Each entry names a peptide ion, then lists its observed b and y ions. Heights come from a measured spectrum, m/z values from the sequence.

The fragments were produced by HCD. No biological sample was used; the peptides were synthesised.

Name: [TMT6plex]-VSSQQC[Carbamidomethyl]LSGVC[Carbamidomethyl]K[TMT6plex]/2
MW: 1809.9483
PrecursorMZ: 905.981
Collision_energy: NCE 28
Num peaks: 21
329.2386 666 b1
376.2757 999 y1
416.2707 347 b2
503.3027 264 b3
536.3064 971 y2
631.3613 319 b4
635.3748 166 y3
692.3962 721 y4
759.4199 416 b5
779.4283 749 y5
892.5123 472 y6
919.4505 583 b6
1032.5345 264 b7
1052.5430 444 y7
1119.5665 333 b8
1176.5880 333 b9
1180.6016 236 y8
1275.6565 347 b10
1308.6602 222 y9
1395.6921 236 y10
1482.7242 569 y11

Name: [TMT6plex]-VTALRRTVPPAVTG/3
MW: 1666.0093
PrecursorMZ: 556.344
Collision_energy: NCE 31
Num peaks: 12
177.0870 999 y2
276.1554 55 y3
463.8085 42 b6++
514.3323 55 b7++
541.2980 319 y6
563.8665 208 b8++
612.3929 55 b9++
660.9193 42 b10++
669.8962 42 y13++
696.4379 901 b11++
745.9720 818 b12++
796.4959 42 b13++

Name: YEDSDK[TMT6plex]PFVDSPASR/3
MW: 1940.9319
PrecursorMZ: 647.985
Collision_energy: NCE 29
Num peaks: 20
175.1190 60 y1
293.1132 320 b2
408.1401 120 b3
430.2408 140 y4
484.2321 160 b6++
488.2484 859 y9++
517.2729 500 y5
532.7585 120 b7++
606.2927 50 b8++
632.2998 589 y6
655.8270 140 b9++
666.8773 500 y10++
713.3404 50 b10++
731.3682 480 y7
767.9068 180 y12++
825.4202 849 y13++
878.4366 280 y8
889.9415 190 y14++
967.4570 599 b6
975.4894 999 y9

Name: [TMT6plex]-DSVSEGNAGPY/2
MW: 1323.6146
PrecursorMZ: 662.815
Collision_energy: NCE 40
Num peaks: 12
182.0812 210 y1
279.1339 999 y2
336.1554 150 y3
345.1971 170 b1
432.2292 330 b2
531.2976 370 b3
618.3297 220 b4
747.3722 150 b5
804.3937 250 b6
918.4366 270 b7
989.4737 90 b8
1046.4952 70 b9

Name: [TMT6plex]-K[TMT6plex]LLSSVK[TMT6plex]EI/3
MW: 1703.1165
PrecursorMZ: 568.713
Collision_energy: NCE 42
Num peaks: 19
132.1019 40 y1
294.2177 919 b1++
350.7597 999 b2++
407.3018 719 b3++
450.8178 579 b4++
494.3338 829 b5++
543.8680 380 b6++
587.4281 340 b1
618.4024 589 y3
700.5121 210 b2
717.4708 649 y4
804.5028 360 y5
813.5963 190 b3
891.5349 759 y6
900.6282 170 b4
987.6603 260 b5
1004.6190 280 y7
1086.7288 150 b6
1117.7030 200 y8

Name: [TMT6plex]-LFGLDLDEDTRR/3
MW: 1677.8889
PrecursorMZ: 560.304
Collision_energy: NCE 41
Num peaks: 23
166.1137 40 y2++
175.1190 939 y1
216.6375 999 y3++
274.1510 170 y4++
331.2201 20 y2
338.6723 639 y5++
343.2543 480 b1
396.1858 90 y6++
432.2677 120 y3
452.7278 519 y7++
490.3227 280 b2
510.2412 40 y8++
547.3442 699 b3
566.7833 20 y9++
595.2940 60 y10++
660.4282 190 b4
668.8282 90 y11++
676.3373 60 y5
752.8959 30 b11++
775.4551 589 b5
791.3642 30 y6
904.4483 10 y7
1247.6357 20 b9

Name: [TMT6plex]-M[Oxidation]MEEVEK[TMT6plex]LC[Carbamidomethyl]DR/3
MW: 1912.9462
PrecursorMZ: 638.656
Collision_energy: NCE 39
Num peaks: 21
175.1190 999 y1
290.1459 79 y2
377.2056 57 b1
450.1765 68 y3
460.7629 272 y5++
508.2461 57 b2
525.2842 34 y6++
563.2606 125 y4
574.8184 250 y7++
637.2887 57 b3
639.3397 851 y8++
676.3537 79 b7++
703.8610 170 y9++
732.8958 34 b8++
766.3313 57 b4
769.3812 250 y10++
870.4246 68 b10++
920.5185 34 y5
1049.5610 34 y6
1148.6295 34 y7
1537.7551 34 y10

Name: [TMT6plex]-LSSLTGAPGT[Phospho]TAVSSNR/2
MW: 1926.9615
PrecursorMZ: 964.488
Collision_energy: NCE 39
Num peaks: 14
175.1190 599 y1
289.1619 90 y2
343.2543 889 b1
376.1939 110 y3
430.2863 609 b2
463.2259 290 y4
517.3184 749 b3
562.2944 140 y5
630.4024 410 b4
633.3315 180 y6
731.4501 380 b5
734.3792 310 y7
788.4716 629 b6
859.5087 999 b7

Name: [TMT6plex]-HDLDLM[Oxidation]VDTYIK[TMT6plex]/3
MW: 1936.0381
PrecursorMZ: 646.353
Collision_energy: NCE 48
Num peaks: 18
184.1182 30 b1++
241.6317 140 b2++
298.1737 60 b3++
355.6872 699 b4++
367.2291 200 b1
376.2757 609 y1
412.2292 60 b5++
482.2561 529 b2
485.7469 10 b6++
489.3598 340 y2
595.3401 100 b3
652.4232 80 y3
710.3671 999 b4
753.4708 50 y4
823.4511 130 b5
868.4977 30 y5
967.5662 10 y6
970.4865 10 b6